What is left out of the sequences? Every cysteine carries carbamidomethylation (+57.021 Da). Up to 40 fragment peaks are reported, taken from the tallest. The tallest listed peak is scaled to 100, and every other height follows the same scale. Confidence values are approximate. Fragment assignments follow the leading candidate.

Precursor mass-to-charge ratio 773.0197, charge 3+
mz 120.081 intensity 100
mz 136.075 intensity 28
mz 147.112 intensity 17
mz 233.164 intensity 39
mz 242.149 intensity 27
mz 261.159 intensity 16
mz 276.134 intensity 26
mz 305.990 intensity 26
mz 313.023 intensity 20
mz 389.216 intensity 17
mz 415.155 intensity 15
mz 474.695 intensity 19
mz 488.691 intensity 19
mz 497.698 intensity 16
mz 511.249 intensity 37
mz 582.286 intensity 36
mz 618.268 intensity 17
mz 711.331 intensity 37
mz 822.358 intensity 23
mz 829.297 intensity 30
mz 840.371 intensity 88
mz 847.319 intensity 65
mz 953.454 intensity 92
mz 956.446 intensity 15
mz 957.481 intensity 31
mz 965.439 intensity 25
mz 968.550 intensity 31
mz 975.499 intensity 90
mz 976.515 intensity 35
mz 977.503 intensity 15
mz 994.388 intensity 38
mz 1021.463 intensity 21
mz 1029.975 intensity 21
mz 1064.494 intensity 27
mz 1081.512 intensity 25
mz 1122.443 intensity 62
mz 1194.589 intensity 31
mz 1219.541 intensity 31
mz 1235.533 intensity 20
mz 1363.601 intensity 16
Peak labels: Imm-F = 120.081; Imm-Y = 136.075; y(1) = 147.112; QL internal = 242.149; FQ internal = 276.134; FQL internal = 389.216; b(7)-18^2+ = 415.155; b(8)-18^2+ = 488.691; b(8)^2+ = 497.698; y(5) = 511.249; y(6) = 582.286; b(10)^2+ = 618.268; y(7) = 711.331; y(8)-18 = 822.358; y(8) = 840.371; b(7) = 847.319; y(9) = 953.454; b(8) = 994.388; y(10)-17 = 1064.494; y(10) = 1081.512; b(9) = 1122.443; y(11) = 1194.589; b(10) = 1235.533
Candidate: HYSNEDTFQLQIEEAGGSYK isolated at M+1
Conf.: very likely
Modifications: none; Theoretical neutral mass: 2315.0342 Da; Intensity explained: 64%; Backbone bonds with an ion: 10 of 19; From protein: Grainyhead-like protein 1 homolog (GRHL1, Q9NZI5); Organism: Homo sapiens; Observed mass: 2316.037 Da (M+1 peak)

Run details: The specimen is from Homo sapiens. Peptides were produced with trypsin as the protease. Note that fragmentation was by HCD.